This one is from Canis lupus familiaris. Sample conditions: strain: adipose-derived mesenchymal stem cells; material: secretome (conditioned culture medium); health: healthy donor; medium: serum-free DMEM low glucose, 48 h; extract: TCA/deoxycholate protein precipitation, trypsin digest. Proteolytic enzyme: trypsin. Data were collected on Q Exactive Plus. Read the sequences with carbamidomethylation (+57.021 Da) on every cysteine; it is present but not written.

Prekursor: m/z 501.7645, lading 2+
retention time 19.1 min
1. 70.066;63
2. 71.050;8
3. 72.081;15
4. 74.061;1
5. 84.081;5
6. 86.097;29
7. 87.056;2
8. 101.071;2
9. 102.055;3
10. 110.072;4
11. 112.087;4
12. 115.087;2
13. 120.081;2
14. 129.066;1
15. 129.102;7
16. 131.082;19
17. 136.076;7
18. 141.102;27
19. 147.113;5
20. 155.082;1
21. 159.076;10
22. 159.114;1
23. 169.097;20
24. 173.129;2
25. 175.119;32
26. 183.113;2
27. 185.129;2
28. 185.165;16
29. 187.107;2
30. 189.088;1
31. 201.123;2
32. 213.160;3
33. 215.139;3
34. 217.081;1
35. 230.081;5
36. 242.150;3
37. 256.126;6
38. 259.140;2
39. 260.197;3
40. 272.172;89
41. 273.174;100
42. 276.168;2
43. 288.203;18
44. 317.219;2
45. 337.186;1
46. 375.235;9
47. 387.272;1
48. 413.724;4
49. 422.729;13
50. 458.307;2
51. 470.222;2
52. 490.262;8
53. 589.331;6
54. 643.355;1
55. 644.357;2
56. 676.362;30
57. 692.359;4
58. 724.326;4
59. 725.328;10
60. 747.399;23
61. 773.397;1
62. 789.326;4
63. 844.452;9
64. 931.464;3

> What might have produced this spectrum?
SAPASVDVTR
Conf.: confident

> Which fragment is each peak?
70.066 Imm-P, 175.119 y1, 676.362 y6, 747.399 y7, 131.082 a2, 72.081 Imm-V, 422.729 y8 2+, 159.076 b2, 375.235 y3, 844.452 y8, 490.262 y4, 589.331 y5, 256.126 b3, 413.724 y8-H2O 2+, 112.087 Imm-R-NH3, 259.140 y2-NH3, 470.222 internal PASVD, 276.168 y2, 74.061 Imm-T